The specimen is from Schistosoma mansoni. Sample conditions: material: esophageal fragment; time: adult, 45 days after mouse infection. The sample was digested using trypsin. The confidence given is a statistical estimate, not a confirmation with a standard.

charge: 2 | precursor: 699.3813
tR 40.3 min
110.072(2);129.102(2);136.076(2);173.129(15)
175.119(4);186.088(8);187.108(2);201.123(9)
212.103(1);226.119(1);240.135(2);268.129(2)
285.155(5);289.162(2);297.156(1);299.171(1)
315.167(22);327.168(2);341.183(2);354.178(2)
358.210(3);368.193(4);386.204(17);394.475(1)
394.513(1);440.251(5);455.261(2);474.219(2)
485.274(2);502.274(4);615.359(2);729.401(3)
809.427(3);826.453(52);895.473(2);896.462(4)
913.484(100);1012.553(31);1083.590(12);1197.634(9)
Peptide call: SLNAVSPNLNVNR
Confidence in the match: 0.99
Other contenders: none found
Matched intensity: 92%
Precursor neutral mass: 1396.748 Da
Stretches of unproven order: S1-L2, N10-V11
Identified fragments:
110.072(2) (?);129.102(2) (?);136.076(2) (?);173.129(15) (a2)
175.119(4) (y1);186.088(8) (NA internal);187.108(2) (VS internal);201.123(9) (b2)
212.103(1) (PN internal);226.119(1) (?);240.135(2) (?);268.129(2) (?)
285.155(5) (NAV internal);289.162(2) (y2);297.156(1) (b3-H2O);299.171(1) (LNA internal)
315.167(22) (b3);327.168(2) (?);341.183(2) (?);354.178(2) (?)
358.210(3) (a4);368.193(4) (b4-H2O);386.204(17) (b4);394.475(1) (?)
394.513(1) (?);440.251(5) (?);455.261(2) (?);474.219(2) (?)
485.274(2) (b5);502.274(4) (y4);615.359(2) (y5);729.401(3) (y6)
809.427(3) (y7-NH3);826.453(52) (y7);895.473(2) (y8-H2O);896.462(4) (y8-NH3)
913.484(100) (y8);1012.553(31) (y9);1083.590(12) (y10);1197.634(9) (y11)